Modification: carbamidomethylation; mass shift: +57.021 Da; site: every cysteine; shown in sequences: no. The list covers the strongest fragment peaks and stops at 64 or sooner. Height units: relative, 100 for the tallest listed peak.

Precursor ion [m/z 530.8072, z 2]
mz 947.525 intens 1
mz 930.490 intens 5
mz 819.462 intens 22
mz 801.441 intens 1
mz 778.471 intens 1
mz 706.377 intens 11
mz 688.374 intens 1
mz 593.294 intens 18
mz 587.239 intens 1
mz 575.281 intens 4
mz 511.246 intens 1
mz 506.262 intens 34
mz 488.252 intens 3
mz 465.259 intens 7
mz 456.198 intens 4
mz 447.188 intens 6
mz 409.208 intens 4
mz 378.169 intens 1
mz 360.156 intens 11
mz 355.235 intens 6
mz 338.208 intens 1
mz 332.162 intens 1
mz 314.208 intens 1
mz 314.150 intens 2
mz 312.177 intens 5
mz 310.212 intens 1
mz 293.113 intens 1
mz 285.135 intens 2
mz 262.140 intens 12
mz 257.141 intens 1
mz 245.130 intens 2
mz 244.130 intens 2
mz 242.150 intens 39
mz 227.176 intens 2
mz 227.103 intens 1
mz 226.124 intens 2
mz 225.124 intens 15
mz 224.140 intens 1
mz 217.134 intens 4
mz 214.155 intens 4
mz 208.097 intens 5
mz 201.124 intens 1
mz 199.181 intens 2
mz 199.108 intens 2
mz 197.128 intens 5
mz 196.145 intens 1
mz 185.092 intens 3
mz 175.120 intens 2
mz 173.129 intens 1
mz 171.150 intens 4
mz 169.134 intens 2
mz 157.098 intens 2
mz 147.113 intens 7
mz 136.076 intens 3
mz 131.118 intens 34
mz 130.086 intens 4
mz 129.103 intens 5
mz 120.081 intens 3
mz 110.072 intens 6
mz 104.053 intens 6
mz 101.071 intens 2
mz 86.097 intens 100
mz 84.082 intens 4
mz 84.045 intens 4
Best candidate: LQLLSPFDK, probability 0.99
Precursor error: +3.2 ppm | Share of listed intensity explained: 79% | Cleavages seen: 8 of 8 | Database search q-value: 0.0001 | Residues whose order the peaks leave open: none
Annotated peaks:
147.113  y1
262.140  y2
409.208  y3
506.262  y4
593.294  y5
706.377  y6
819.462  y7
947.525  y8
242.150  b2
355.235  b3
129.103  y1-H2O
130.086  y1-NH3
244.130  y2-H2O
488.252  y4-H2O
575.281  y5-H2O
688.374  y6-H2O
930.490  y8-NH3
465.259  y8-H2O++
224.140  b2-H2O
225.124  b2-NH3
338.208  b3-NH3
214.155  a2
157.098  internal-SP-CO
173.129  internal-LS-CO
185.092  internal-SP
199.181  internal-LL-CO
201.124  internal-LS
217.134  internal-PF-CO
227.176  internal-LL
245.130  internal-PF
314.150  internal-SPF-H2O
314.208  internal-LLS
332.162  internal-SPF
360.156  internal-PFD
447.188  internal-SPFD
84.045  Imm-Q-NH3
84.082  Imm-K-NH3
86.097  Imm-L/I
101.071  Imm-Q
120.081  Imm-F

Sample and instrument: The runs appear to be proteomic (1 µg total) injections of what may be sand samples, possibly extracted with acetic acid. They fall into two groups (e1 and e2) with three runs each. The enzyme used for digestion was trypsin. The method of fragmentation was HCD.